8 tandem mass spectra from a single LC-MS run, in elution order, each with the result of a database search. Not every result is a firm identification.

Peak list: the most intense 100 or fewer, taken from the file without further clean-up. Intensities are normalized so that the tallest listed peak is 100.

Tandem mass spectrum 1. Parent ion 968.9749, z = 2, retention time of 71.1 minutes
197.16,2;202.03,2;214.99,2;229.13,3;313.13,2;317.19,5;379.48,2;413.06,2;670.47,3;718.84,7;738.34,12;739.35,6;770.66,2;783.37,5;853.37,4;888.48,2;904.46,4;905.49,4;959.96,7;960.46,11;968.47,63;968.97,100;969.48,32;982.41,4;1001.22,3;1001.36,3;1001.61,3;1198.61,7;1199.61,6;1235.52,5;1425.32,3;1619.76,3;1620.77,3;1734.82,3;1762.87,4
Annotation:
mz,ion
317.19,y3
738.34,y6
853.37,y7
982.41,y8
718.84,y12++
783.37,y13++
1198.61,b10
1619.76,b13
229.13,y2-NH3
1235.52,y10-NH3
959.96,prec-NH3++
968.47,prec++
739.35,y6 M+1
960.46,prec-NH3++ M+1
968.97,prec++ M+1
969.48,prec++ M+2
1199.61,b10 M+1
1620.77,b13 M+1
Peptide: KLEEAINREDYEEAAR as its M+1 isotope
Match confidence: very likely

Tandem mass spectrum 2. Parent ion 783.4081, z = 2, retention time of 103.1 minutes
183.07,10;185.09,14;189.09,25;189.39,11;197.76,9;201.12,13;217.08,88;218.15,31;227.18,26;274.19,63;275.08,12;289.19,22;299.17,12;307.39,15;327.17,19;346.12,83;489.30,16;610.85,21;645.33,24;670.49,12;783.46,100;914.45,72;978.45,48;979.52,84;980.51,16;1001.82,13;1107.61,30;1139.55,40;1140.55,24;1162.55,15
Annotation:
mz,ion
218.15,y2
289.19,y3
489.30,y5
979.52,y11
1107.61,y12
610.85,y13++
217.08,b2
346.12,b3
201.12,y2-NH3
189.09,a2
Peptide: SEELKGGASFASLAAK
Match confidence: very likely

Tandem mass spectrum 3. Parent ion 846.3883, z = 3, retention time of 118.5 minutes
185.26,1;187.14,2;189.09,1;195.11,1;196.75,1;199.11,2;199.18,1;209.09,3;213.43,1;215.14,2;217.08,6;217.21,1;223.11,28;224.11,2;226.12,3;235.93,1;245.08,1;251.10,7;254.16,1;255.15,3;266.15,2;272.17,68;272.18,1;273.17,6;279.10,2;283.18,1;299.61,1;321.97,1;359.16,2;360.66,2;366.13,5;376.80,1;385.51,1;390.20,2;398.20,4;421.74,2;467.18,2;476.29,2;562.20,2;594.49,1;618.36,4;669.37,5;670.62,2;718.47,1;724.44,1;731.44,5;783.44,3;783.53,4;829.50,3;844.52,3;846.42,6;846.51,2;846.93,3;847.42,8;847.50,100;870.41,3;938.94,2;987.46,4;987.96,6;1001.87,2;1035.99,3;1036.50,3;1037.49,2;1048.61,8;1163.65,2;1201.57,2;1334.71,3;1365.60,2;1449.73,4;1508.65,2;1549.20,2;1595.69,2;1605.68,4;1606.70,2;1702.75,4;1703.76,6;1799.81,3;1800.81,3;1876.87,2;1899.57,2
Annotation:
mz,ion
272.17,y2
669.37,y6
1365.60,y11
1595.69,y13
1876.87,y16
938.94,y16++
987.46,y17++
1035.99,y18++
251.10,b2
366.13,b3
467.18,b4
254.16,y2-H2O
255.15,y2-NH3
870.41,y7-NH3
223.11,a2
187.14,int. LT-CO
189.09,int. DT-CO
195.11,int. PP
199.11,int. TP
215.14,int. LT
217.08,int. DT
245.08,int. DE
266.15,int. PPA
279.10,int. YD
283.18,int. PGK
398.20,int. PGKD
476.29,int. PPPAL
224.11,a2 M+1
273.17,y2 M+1
987.96,y17++ M+1
1036.50,y18++ M+1
Peptide: SYDTPPPALTESDEFW[+31.9898]PGKDPR
Match confidence: toss-up

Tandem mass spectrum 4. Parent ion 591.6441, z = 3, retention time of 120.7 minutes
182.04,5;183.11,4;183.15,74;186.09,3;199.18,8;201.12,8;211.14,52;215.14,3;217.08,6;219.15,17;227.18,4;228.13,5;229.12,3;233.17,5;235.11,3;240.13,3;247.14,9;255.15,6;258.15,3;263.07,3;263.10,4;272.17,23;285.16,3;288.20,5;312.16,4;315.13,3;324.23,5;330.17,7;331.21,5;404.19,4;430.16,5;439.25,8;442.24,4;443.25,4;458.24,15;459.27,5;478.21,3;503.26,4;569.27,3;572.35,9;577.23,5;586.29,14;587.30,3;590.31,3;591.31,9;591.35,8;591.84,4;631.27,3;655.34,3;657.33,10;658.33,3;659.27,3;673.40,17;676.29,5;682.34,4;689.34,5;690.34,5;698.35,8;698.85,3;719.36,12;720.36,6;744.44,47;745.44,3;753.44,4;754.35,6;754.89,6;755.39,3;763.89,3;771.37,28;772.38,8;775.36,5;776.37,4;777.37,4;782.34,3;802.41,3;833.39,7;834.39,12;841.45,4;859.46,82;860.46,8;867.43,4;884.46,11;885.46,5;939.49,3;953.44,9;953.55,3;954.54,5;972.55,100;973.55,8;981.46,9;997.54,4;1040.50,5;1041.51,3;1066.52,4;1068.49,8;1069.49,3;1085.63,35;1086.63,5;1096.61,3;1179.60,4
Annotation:
mz,ion
272.17,y2
458.24,y4
586.29,y5
657.33,y6
771.37,y7
884.46,y8
997.54,y9
1096.61,y10
263.10,b2
577.23,b5
676.29,b6
775.36,b7
255.15,y2-NH3
569.27,y5-NH3
754.35,y7-NH3
867.43,y8-NH3
659.27,b6-NH3
235.11,a2
587.30,y5 M+1
658.33,y6 M+1
772.38,y7 M+1
776.37,b7 M+1
885.46,y8 M+1
Peptide: FDENAVVLLNAQGEPR as its M+1 isotope
Match confidence: very likely

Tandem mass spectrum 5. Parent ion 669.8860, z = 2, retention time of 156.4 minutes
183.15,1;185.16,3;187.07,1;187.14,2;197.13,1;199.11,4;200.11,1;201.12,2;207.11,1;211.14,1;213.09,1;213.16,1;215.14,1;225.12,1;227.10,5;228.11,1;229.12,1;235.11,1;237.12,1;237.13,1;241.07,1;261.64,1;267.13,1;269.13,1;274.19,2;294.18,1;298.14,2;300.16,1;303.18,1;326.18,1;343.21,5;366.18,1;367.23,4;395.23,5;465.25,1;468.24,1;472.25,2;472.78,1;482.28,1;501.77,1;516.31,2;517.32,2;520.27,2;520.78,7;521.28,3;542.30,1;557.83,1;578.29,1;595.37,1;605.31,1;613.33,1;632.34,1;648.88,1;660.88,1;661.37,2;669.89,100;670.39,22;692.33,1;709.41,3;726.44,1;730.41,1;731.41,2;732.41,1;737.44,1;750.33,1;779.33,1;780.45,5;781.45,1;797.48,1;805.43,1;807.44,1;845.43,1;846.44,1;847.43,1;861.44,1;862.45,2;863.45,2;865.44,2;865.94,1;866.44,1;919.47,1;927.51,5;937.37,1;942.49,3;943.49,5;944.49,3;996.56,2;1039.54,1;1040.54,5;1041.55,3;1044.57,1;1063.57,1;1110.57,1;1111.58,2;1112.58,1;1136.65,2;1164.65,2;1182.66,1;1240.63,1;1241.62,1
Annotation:
mz,ion
343.21,y3
726.44,y6
797.48,y7
472.78,y8++
557.83,y10++
225.12,b2
395.23,b4
542.30,b5
613.33,b6
996.56,b9
1164.65,b11
326.18,y3-NH3
482.28,y4-NH3
595.37,y5-NH3
709.41,y6-NH3
780.45,y7-NH3
927.51,y8-NH3
207.11,b2-H2O
197.13,a2
367.23,a4
660.88,prec-H2O++
661.37,prec-NH3++
669.89,prec++
670.39,prec++ M+1
781.45,y7-NH3 M+1
Peptide: [-18.0106]-ELGLFANLRPAR
Match confidence: likely

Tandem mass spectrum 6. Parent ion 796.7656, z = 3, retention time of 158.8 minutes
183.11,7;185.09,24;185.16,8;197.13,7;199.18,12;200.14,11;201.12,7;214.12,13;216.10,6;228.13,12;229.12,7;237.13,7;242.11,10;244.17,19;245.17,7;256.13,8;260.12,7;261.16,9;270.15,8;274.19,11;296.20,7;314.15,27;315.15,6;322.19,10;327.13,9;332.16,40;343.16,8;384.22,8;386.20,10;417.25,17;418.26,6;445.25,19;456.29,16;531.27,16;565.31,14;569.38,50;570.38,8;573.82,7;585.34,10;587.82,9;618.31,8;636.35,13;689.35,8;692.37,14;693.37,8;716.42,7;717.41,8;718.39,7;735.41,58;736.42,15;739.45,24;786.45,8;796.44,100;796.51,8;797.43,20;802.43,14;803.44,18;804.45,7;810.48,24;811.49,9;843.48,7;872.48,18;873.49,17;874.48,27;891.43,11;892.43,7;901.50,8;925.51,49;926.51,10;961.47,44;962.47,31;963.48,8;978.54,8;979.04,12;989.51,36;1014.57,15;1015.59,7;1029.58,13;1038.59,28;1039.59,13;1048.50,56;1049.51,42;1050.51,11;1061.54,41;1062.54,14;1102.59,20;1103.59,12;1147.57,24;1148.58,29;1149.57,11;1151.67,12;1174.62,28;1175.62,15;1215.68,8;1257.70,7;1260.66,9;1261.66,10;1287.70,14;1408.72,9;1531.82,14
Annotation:
mz,ion
244.17,y2
618.31,y6
689.35,y7
802.43,y8
901.50,y9
1257.70,y12
978.54,y19++
260.12,b3
242.11,b3-H2O
343.16,b4-H2O
245.17,y2 M+1
979.04,y19++ M+1
Peptide: SATTAGGVVISWDKLVLATGSEPK as its M+1 isotope
Match confidence: very likely

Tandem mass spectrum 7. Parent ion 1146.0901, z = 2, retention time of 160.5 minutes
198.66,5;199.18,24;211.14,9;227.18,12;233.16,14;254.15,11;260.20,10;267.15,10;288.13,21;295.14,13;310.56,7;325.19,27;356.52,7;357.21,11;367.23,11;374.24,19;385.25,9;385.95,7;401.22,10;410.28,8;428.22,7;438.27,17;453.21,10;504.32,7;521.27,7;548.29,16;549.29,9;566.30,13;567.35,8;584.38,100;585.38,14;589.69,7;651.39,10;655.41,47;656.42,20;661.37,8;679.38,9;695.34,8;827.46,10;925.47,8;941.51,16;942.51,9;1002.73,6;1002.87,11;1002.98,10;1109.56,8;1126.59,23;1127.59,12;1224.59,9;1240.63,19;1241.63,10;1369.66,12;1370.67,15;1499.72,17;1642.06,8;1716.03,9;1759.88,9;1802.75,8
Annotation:
mz,ion
260.20,y2
374.24,y3
584.38,y5
655.41,y6
827.46,y8
941.51,y9
1126.59,y11
1240.63,y12
1369.66,y13
227.18,b2
385.25,b4
679.38,b6
357.21,y3-NH3
567.35,y5-NH3
1109.56,y11-NH3
367.23,b4-H2O
661.37,b6-H2O
199.18,a2
651.39,a6
211.14,int. PL
267.15,int. FF-CO
295.14,int. FF
325.19,int. PLN
438.27,int. PLNL
453.21,int. GTFF
585.38,y5 M+1
656.42,y6 M+1
942.51,y9 M+1
1127.59,y11 M+1
1241.63,y12 M+1
1370.67,y13 M+1
Peptide: IIGTFFLEENGQNGDAPLNLK as its M+1 isotope
Match confidence: very likely
Not ruled out: IIGTFFLEEN[+0.9840]GQNGDAPLNLK (long shot)
The 1 Da shift has two readings: isotope or deamidation.

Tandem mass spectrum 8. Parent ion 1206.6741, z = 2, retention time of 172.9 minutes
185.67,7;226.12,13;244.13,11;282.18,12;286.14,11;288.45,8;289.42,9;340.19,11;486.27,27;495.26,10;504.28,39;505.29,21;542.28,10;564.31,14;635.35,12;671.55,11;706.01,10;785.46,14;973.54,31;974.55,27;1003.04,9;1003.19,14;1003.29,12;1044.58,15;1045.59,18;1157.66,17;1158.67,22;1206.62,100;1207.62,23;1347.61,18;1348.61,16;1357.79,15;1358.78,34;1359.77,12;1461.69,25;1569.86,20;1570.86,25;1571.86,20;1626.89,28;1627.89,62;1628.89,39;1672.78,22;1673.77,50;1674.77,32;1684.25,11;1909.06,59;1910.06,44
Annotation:
mz,ion
635.35,y5
973.54,y8
1044.58,y9
1157.66,y10
1357.79,y12
1569.86,y14
1626.89,y15
504.28,b4
785.46,b7
486.27,b4-H2O
282.18,int. LPA
505.29,b4 M+1
974.55,y8 M+1
1045.59,y9 M+1
1158.67,y10 M+1
1358.78,y12 M+1
1570.86,y14 M+1
1571.86,y14 M+2
1627.89,y15 M+1
1628.89,y15 M+2
Peptide: FDKLPAIGPDTVLAPIQPYLSR as its M+1 isotope
Match confidence: very likely

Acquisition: The sample under study is from Chlorobaculum tepidum TLS. Sample details: material: whole cell lysate; time: 20 hours post incubation. The digest was prepared with trypsin. Peptides were fragmented with HCD.